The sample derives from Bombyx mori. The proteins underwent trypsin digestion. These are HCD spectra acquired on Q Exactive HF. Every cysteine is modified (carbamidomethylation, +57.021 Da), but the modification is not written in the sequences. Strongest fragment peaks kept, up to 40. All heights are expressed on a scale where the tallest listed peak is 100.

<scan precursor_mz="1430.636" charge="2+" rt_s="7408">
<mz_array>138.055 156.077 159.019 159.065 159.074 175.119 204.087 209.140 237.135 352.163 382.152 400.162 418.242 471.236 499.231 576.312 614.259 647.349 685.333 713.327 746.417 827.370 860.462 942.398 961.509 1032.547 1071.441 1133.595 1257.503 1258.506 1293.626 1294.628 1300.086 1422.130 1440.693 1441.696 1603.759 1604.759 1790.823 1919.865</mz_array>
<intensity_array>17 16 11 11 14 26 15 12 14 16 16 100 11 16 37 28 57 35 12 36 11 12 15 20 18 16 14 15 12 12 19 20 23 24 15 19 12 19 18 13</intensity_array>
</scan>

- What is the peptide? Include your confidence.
  - FDHVDVNDEGEYFCTATNVAGTATAR	secure, 99%

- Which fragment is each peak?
  175.12: y1+
418.24: y4+
576.31: y6+
647.35: y7+
746.42: y8+
860.46: y9+
961.51: y10+
1032.55: y11+
1133.60: y12+
1293.63: y13+
1440.69: y14+
1603.76: y15+
400.16: b3+
499.23: b4+
614.26: b5+
713.33: b6+
827.37: b7+
942.40: b8+
1071.44: b9+
1257.50: b11+
382.15: b3-H2O+
471.24: a4+
685.33: a6+
1422.13: p-NH3++
209.14: int. HV-CO
237.14: int. HV
352.16: int. DHV
1258.51: b11+ 13C
1294.63: y13+ 13C
1441.70: y14+ 13C
1604.76: y15+ 13C